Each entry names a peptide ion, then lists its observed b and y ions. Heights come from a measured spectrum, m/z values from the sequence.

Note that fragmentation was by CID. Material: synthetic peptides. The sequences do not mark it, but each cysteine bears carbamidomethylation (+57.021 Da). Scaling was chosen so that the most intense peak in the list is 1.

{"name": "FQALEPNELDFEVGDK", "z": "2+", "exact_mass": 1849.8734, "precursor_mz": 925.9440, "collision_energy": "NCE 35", "peaks": [[276.134, 0.05, "b2"], [319.161, 0.03, "y3"], [347.171, 0.10, "b3"], [418.230, 0.03, "y4"], [460.255, 0.06, "b4"], [461.729, 0.03, "y8 2+"], [547.272, 0.03, "y5"], [589.298, 0.21, "b5"], [631.799, 0.03, "y11 2+"], [694.341, 0.07, "y6"], [696.320, 0.01, "y12 2+"], [788.380, 0.04, "y14 2+"], [809.368, 0.05, "y7"], [852.410, 0.01, "y15 2+"], [1042.520, 0.03, "b9"], [1051.494, 0.02, "y9"], [1157.547, 0.04, "b10"], [1165.537, 0.01, "y10"], [1262.590, 1.00, "y11"], [1304.616, 0.02, "b11"], [1391.633, 0.26, "y12"], [1433.658, 0.02, "b12"], [1504.717, 0.10, "y13"], [1532.727, 0.04, "b13"], [1575.754, 0.12, "y14"]]}

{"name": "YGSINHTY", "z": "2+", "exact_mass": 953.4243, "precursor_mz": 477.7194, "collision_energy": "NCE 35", "peaks": [[182.081, 0.46, "y1"], [221.092, 0.68, "b2"], [283.129, 0.18, "y2"], [308.124, 0.29, "b3"], [336.659, 0.02, "b6 2+"], [367.677, 0.08, "y6 2+"], [387.182, 0.50, "b7 2+"], [396.188, 0.20, "y7 2+"], [420.188, 0.16, "y3"], [421.208, 0.12, "b4"], [534.231, 0.61, "y4"], [535.251, 0.19, "b5"], [647.315, 0.34, "y5"], [672.310, 0.22, "b6"], [734.347, 1.00, "y6"], [773.358, 0.44, "b7"], [791.368, 0.54, "y7"]]}

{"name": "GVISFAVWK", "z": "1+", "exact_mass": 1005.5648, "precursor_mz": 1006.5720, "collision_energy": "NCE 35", "peaks": [[333.192, 0.35, "y2"], [357.213, 0.06, "b4"], [432.261, 0.62, "y3"], [503.298, 0.58, "y4"], [504.282, 0.15, "b5"], [575.319, 0.79, "b6"], [650.366, 0.42, "y5"], [674.387, 0.83, "b7"], [737.398, 0.90, "y6"], [850.482, 0.44, "y7"], [860.466, 1.00, "b8"]]}